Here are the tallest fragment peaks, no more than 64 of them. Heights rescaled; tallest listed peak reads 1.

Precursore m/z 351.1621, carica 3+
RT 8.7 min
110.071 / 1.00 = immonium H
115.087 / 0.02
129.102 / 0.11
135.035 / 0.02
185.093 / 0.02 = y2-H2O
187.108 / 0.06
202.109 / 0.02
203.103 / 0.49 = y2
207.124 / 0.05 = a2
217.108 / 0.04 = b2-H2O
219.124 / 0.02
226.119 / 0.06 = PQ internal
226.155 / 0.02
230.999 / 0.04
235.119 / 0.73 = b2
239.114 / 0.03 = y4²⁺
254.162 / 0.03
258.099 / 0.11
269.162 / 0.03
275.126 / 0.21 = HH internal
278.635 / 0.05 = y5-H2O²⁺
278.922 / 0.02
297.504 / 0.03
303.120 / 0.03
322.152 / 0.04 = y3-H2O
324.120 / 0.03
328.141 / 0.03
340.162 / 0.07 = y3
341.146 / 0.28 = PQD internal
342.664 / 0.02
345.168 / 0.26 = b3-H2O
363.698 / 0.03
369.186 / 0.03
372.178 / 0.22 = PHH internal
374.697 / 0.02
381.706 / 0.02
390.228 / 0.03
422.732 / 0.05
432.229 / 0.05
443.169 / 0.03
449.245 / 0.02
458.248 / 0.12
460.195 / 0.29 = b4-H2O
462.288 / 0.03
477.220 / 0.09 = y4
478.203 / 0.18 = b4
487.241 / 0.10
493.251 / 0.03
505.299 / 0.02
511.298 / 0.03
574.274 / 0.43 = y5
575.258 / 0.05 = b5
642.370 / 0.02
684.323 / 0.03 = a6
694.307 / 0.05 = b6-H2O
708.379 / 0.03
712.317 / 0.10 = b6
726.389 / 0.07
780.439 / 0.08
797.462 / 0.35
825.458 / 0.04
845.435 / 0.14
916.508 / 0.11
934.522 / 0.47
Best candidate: HPQDPHHPS
Assignment confidence: confident
Close rivals: none
Modified residues: none
Molecular formula: C45H62N16O14
Precursor error: +1.3 ppm
Explained intensity: 65%
Cleavages seen: 5 of 8
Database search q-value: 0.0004
Neutral mass: 1050.464 Da
Order not fixed by the main ion series: H1-P2, Q3-D4, P8-S9

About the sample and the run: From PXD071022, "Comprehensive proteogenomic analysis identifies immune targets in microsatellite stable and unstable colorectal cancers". Species: Homo sapiens. The peptides were measured without protease digestion. The instrument used was Orbitrap Ascend.